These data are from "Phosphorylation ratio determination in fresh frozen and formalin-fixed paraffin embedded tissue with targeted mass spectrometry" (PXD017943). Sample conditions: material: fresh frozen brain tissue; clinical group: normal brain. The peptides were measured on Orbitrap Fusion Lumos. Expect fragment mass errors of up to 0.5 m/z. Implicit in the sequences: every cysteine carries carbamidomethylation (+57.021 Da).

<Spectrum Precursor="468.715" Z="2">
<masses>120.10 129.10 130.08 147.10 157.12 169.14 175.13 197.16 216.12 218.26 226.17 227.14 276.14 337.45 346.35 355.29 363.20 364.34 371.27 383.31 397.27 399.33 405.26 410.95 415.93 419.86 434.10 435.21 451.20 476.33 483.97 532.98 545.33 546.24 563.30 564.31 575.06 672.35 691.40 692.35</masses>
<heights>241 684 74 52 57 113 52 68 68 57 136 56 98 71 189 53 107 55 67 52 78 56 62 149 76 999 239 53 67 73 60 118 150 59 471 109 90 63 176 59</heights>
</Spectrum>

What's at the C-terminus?
Lysine (K)

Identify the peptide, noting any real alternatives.
FKEAFS(+79.97)K, probability 0.99

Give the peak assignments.
y1 (147.10), b2 (276.14), b3 (405.26), b4 (476.33), y1-H2O (129.10), y2-H3PO4 (216.12), y3-H3PO4 (363.20), y4-H3PO4 (434.10), y5-H3PO4 (563.30), y6-H3PO4 (691.40), y6-H3PO4^2 (346.35), precursor-H3PO4^2 (419.86), y4-H3PO4 M+1 (435.21), y5-H3PO4 M+1 (564.31)

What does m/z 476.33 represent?
m/z 476.33 is due to b4, that is, the first 4 residues (FKEA), charge 1+.